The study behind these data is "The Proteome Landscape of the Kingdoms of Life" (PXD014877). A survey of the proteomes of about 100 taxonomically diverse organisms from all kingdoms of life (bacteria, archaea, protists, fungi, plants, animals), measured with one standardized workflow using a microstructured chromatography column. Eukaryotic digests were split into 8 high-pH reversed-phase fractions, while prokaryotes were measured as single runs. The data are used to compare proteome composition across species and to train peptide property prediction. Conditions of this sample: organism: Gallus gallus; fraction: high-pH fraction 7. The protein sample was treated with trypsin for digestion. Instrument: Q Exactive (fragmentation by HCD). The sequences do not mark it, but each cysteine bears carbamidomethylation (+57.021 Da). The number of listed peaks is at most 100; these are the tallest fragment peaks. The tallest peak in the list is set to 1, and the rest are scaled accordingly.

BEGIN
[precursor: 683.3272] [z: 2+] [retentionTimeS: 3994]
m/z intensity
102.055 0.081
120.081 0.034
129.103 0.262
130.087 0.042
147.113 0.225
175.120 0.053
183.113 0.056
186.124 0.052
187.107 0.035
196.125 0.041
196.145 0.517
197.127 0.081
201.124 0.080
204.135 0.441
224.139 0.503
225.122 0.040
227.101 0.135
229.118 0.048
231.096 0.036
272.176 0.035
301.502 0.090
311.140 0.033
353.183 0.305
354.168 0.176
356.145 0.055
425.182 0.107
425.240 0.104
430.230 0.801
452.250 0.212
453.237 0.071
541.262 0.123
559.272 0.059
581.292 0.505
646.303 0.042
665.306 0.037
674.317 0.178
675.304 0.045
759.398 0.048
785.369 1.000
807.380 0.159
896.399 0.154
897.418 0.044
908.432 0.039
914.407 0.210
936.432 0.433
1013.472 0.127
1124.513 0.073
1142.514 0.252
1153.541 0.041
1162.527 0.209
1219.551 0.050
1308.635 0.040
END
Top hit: QLE[Dehydrated]VEPEEPEGK (0.65) / something unlisted (0.35)
Neutral mass: 1364.640 Da
Matched peaks: 785.37 = y7; 430.23 = y4; 581.29 = b5; 224.14 = b2-H2O; 204.14 = y2; 936.43 = b8; 353.18 = b3; 129.10 = y1-H2O; 147.11 = y1; 452.25 = b4; 914.41 = y8; 1162.53 = b10; 674.32 = p-H2O²⁺; 807.38 = b7; 896.40 = y8-H2O; 227.10 = int. EP; 1013.47 = y9; 541.26 = y5-H2O; 102.06 = E immonium; 201.12 = int. VE-CO; 1124.51 = y10; 453.24 = int. LE[Dehydrated]VE; 559.27 = y5; 356.15 = int. EPE; 186.12 = y2-H2O; 1219.55 = b11; 229.12 = int. VE; 130.09 = y1-NH3; 225.12 = b2-NH3; 908.43 = a8; 187.11 = y2-NH3